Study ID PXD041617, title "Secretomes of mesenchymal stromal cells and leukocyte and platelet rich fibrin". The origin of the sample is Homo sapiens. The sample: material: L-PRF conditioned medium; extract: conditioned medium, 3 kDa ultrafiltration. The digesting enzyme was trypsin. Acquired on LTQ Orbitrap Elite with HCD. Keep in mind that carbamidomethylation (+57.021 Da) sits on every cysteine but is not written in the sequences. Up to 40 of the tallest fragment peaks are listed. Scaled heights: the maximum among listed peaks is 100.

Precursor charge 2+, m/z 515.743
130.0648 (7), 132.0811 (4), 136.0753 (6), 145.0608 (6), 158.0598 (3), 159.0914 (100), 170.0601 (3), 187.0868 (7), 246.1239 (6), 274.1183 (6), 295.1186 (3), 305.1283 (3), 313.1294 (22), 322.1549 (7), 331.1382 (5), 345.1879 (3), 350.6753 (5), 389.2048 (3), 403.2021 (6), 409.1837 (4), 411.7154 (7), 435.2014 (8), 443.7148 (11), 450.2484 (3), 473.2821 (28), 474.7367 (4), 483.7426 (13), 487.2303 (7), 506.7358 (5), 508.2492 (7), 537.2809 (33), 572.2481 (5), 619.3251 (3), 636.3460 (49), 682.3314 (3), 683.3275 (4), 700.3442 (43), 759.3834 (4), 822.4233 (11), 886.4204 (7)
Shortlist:
1) GSWYSM(+15.99)RK (99%)
PTMs: oxidation on M6
Chemical formula: C45H67N13O13S
Share of listed intensity explained: 83%
Bond coverage: 5 of 7
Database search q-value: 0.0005
Protein's organism: Homo sapiens
Stretches of unproven order: M6-K8
Peak identities: 136.0753 -> immonium Y; 145.0608 -> b(2); 159.0914 -> immonium W; 246.1239 -> int. SW-CO; 274.1183 -> int. SW; 313.1294 -> b(3)-H2O; 331.1382 -> b(3); 350.6753 -> y(5)++; 411.7154 -> y(6)-CH4SO++; 435.2014 -> y(6)-NH3++; 443.7148 -> y(6)++; 450.2484 -> y(3); 473.2821 -> y(4)-CH4SO; 483.7426 -> parent-CH4SO++; 487.2303 -> y(7)++; 506.7358 -> parent-H2O++; 537.2809 -> y(4); 636.3460 -> y(5)-CH4SO; 682.3314 -> y(5)-H2O; 700.3442 -> y(5); 822.4233 -> y(6)-CH4SO; 886.4204 -> y(6)